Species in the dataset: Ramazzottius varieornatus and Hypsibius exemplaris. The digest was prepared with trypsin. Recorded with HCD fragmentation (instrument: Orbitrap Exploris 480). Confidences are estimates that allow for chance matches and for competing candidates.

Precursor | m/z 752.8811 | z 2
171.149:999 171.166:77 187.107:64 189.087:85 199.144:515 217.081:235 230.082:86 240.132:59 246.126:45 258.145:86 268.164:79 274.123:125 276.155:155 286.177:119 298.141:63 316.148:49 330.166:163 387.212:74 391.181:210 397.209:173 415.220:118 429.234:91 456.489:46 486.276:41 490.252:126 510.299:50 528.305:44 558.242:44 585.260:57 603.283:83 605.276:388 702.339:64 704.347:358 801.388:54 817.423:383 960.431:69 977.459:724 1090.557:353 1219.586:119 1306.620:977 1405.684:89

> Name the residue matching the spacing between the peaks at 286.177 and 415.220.
The two peaks differ by 129.043; this matches glutamate (E), residue mass 129.043.

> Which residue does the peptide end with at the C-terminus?
It is lysine (K).

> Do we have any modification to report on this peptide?
Yes (carbamidomethylation on C6).

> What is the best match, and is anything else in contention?
VVSELC(cam)LVDVDEK - 99%

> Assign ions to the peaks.
276.155 y2
391.181 y3
490.252 y4
605.276 y5
704.347 y6
817.423 y7
977.459 y8
1090.557 y9
1219.586 y10
1306.620 y11
1405.684 y12
199.144 b2
286.177 b3
415.220 b4
528.305 b5
258.145 y2-H2O
960.431 y8-NH3
268.164 b3-H2O
397.209 b4-H2O
510.299 b5-H2O
171.149 a2
187.107 internal VS
189.087 internal SE-CO
217.081 internal SE
246.126 internal LC(cam)-CO
274.123 internal LC(cam)
298.141 internal VSE-H2O
316.148 internal VSE
330.166 internal SEL
429.234 internal VSEL
486.276 internal LC(cam)LV

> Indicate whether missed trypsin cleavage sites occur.
No missed cleavages.

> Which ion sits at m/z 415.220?
That peak, m/z 415.220, is b4: the first 4 residues (VVSE), charge 1+.